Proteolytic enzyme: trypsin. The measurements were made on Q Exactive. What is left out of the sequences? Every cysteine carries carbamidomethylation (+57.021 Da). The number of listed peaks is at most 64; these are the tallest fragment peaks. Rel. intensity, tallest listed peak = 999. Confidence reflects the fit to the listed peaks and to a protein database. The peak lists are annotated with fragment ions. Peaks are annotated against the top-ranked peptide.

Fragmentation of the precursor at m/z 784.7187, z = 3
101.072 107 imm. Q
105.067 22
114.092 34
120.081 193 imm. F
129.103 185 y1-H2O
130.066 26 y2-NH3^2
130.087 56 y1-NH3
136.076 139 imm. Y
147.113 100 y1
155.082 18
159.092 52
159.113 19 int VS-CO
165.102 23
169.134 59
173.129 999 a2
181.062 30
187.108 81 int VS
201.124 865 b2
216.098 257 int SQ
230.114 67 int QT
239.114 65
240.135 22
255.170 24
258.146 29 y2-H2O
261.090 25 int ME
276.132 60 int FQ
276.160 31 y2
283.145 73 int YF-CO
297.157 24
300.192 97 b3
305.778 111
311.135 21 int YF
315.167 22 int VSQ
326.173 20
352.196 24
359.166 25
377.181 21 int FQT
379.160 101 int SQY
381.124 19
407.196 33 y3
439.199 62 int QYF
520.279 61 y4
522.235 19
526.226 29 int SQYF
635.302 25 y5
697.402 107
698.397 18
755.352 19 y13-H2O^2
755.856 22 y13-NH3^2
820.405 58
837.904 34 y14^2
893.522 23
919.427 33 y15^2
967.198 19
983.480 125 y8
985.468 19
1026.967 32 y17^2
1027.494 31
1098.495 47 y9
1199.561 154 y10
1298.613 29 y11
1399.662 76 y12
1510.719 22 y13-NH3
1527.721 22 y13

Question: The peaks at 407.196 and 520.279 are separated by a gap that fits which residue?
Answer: A difference of 113.083 is observed; it matches leucine or isoleucine (L/I), residue mass 113.084.

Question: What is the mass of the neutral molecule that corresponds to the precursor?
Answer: A neutral mass of 2351.134 Da follows from (m/z − 1.00728) × 3.

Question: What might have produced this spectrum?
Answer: SLVSQYFQTVTDYGKDLMEK
Probability: 99%

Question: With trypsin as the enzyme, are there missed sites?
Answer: Total missed: 1 (after K15).